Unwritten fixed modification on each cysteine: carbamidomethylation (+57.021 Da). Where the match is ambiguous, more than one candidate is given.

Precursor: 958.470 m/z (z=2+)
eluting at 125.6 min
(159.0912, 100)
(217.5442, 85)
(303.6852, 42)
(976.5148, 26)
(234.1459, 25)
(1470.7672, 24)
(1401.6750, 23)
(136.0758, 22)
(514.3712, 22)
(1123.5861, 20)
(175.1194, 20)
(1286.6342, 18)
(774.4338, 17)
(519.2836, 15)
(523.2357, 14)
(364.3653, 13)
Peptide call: LSWQDYFMANAELISK
Est. probability: 0.90
Chemical formula: C88H130N20O26S | Calculated mass: 1914.9186 Da | Backbone bonds with an ion: 6 of 15 | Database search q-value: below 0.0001 | Neutral mass: 1914.925 Da
Marked peaks:
m/z 136.0758: imm. Y
m/z 159.0912: imm. W
m/z 234.1459: y2
m/z 774.4338: y7
m/z 976.5148: y9
m/z 1123.5861: y10
m/z 1286.6342: y11
m/z 1401.6750: y12

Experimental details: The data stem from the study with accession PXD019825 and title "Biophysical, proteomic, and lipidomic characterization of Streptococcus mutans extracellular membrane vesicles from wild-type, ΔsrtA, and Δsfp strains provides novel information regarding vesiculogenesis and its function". The sample derives from Streptococcus mutans serotype C. Sample conditions: material: cytoplasmic membrane; medium: Terleckyj defined medium; genotype: wild type. The sample was digested using trypsin. Measurements were performed with Q Exactive HF as the instrument.